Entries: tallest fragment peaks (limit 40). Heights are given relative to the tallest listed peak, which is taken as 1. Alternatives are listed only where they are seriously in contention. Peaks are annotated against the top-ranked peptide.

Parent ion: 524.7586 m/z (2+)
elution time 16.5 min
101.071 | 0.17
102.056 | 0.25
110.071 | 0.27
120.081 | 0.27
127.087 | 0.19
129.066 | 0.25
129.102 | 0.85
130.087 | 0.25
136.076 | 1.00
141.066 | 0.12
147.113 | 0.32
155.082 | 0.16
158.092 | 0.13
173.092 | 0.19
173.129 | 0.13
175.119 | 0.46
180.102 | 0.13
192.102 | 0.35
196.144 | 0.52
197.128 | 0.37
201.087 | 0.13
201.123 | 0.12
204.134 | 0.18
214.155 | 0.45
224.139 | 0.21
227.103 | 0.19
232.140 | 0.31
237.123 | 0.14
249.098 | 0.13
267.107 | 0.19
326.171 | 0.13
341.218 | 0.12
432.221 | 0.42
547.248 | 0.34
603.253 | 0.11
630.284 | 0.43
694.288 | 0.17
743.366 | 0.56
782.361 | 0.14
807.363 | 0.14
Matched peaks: {"175.119": "y1 +R", "232.140": "y2 +G", "432.221": "y4 +AE", "547.248": "y5 +D", "694.288": "y6 +M[+15.9949]", "807.363": "y7 +I", "158.092": "y1-NH3", "630.284": "y6-CH4SO", "743.366": "y7-CH4SO", "224.139": "b2-H2O", "101.071": "a1", "214.155": "a2", "102.056": "imm. E"}
Interpretation: QIIM[+15.9949]DAEGR
Confidence: very high
Formula: C42H73N13O16S
Monoisotopic mass: 1047.5019 Da
Share of listed intensity explained: 37%
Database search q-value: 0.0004
Source protein: Uncharacterized protein (PTTT1_LOCUS4324, A0A8J9WZW6)
Location: 276-284
Order not shown by the fragments: Q1-I2, A6-E7

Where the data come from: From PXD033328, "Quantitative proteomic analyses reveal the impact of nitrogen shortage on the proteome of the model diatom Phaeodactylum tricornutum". This one is from Phaeodactylum tricornutum. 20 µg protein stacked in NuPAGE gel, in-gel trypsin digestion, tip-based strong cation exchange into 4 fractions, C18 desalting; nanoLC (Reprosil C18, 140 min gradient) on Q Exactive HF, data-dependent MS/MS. The sample: strain: Pt1 CCMP2561; material: cells; time: 7 days. Enzyme used for proteolysis: trypsin. Which instrument and fragmentation? Q Exactive HF and HCD.